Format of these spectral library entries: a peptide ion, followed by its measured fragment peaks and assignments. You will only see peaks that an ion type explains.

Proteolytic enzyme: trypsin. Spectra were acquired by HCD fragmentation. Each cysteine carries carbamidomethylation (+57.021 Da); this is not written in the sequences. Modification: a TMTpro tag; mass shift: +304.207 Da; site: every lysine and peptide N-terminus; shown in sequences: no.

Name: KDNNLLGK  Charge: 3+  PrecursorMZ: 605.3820
<peaks>
305.215;781 "intact tag"
426.776;273 "b2²⁺"
451.320;999 "y1"
508.342;905 "y2"
540.819;596 "b4²⁺"
597.361;369 "b5²⁺"
621.426;530 "y3"
653.902;169 "b6²⁺"
734.510;128 "y4"
962.596;175 "y6"
1077.626;121 "y7"
</peaks>
How sure: high

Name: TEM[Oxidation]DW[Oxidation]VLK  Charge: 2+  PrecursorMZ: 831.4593
<peaks>
305.215;465 "intact tag"
406.263;171 "b1"
451.320;999 "y1"
535.305;167 "b2"
564.405;410 "y2"
663.472;108 "y3"
733.369;361 "b4-CH4SO"
797.367;145 "b4"
799.459;932 "precursor-CH4SO²⁺"
865.548;249 "y4"
935.443;198 "b5-CH4SO"
999.439;96 "b5"
1034.513;311 "b6-CH4SO"
1098.507;86 "b6"
1147.599;190 "b7-CH4SO"
</peaks>
How sure: fairly high

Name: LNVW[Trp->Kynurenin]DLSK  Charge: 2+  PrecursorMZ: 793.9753
<peaks>
186.124;66 "int NV-CO"
214.119;67 "int NV"
305.215;610 "intact tag"
390.304;449 "a1"
418.299;891 "b1"
451.320;626 "y1"
504.347;110 "a2"
519.220;56 "int NVW[Trp->Kynurenin]D"
532.342;907 "b2"
538.352;658 "y2"
603.416;312 "a3"
631.410;516 "b3"
633.427;37 "y3-H2O"
651.436;785 "y3"
766.463;414 "y4"
784.968;71 "precursor-H2O²⁺"
785.462;81 "precursor-NH3²⁺"
821.484;306 "b4"
919.483;54 "b5-NH3"
936.511;999 "b5"
939.513;166 "y5-NH3"
956.538;421 "y5"
1021.603;58 "a6"
1049.596;285 "b6"
1055.608;147 "y6"
1108.634;36 "a7"
1136.627;173 "b7"
1152.621;39 "y7-NH3"
1169.649;255 "y7"
</peaks>
How sure: fairly high

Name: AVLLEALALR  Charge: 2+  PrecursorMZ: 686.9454
<peaks>
102.055;166 "Imm-E"
112.087;84 "Imm-R-NH3"
158.092;157 "y1-NH3"
175.119;999 "y1"
271.177;187 "y2-NH3"
288.203;122 "y2"
305.215;317 "intact tag"
314.171;59 "int LEA"
342.214;143 "y3-NH3"
348.257;158 "a1"
359.241;108 "y3"
376.252;441 "b1"
427.256;99 "int LLEA"
447.326;58 "a2"
472.326;68 "y4"
475.320;324 "b2"
543.362;682 "y5"
588.404;506 "b3"
672.406;123 "y6"
701.488;321 "b4"
785.489;137 "y7"
830.531;380 "b5"
898.572;240 "y8"
901.568;491 "b6"
997.641;270 "y9"
1014.652;135 "b7"
1085.688;94 "b8"
</peaks>
How sure: high